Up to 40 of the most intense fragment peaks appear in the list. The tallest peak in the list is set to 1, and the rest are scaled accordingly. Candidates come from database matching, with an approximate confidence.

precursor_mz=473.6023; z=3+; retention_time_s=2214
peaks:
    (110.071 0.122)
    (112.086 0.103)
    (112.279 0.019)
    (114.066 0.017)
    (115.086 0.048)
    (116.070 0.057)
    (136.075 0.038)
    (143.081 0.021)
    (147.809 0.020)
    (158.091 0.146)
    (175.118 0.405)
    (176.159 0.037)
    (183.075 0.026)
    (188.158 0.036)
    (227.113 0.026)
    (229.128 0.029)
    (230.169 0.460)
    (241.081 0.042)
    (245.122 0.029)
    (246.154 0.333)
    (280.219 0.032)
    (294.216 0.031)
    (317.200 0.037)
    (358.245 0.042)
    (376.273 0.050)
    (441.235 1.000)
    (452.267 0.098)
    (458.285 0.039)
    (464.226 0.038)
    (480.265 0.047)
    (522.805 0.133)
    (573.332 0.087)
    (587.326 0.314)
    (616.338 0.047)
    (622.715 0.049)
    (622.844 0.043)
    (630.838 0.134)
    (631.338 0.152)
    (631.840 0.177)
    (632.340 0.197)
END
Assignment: [TMT6plex]-K[TMT6plex]QAEEEAR
Reliability: 0.98
PTMs: a TMT 6/10/11-plex tag on the N-terminus and a TMT 6/10/11-plex tag on K1 | Formula: C54[13C]8H105N15[15N]2O20 | Calculated monoisotopic mass: 1417.7931 Da | Precursor mass error: -5.6 ppm | Intensity explained: 44% | Observed mass: 1417.785 Da | Residues whose order the peaks leave open: A3-E4
Fragment matches: 112.086 -> immonium R-NH3 | 158.091 -> y1-NH3 | 175.118 -> y1 | 229.128 -> y2-NH3 | 230.169 -> tag ion | 246.154 -> y2 | 294.216 -> b1^2+ | 358.245 -> b2^2+ | 458.285 -> b4^2+ | 522.805 -> b5^2+ | 587.326 -> b6^2+ | 622.844 -> b7^2+

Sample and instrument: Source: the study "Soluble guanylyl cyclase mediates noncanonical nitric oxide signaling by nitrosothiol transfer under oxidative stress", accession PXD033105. The study covers Mus musculus and Rattus norvegicus. The digest was prepared with trypsin. For these measurements the instrument was Q Exactive HF.